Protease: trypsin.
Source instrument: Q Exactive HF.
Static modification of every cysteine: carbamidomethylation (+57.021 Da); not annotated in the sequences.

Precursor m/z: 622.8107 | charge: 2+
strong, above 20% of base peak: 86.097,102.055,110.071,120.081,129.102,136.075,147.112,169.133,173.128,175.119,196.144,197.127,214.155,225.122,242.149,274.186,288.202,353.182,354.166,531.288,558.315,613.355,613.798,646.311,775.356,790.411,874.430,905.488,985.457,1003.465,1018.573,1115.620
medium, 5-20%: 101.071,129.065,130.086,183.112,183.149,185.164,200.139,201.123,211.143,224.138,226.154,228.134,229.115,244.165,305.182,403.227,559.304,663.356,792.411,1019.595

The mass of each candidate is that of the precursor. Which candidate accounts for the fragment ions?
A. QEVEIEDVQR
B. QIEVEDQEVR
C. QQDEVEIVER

Pick B, QIEVEDQEVR.

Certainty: 0.99
Peak assignments:
175.119	y1
274.186	y2
403.227	y3
531.288	y4
646.311	y5
775.356	y6
874.430	y7
1003.465	y8
242.149	b2
985.457	y8-H2O
224.138	b2-H2O
225.122	b2-NH3
353.182	b3-H2O
354.166	b3-NH3
101.071	a1
214.155	a2
613.798	precursor-H2O++
86.097	imm(L/I)
102.055	imm(E)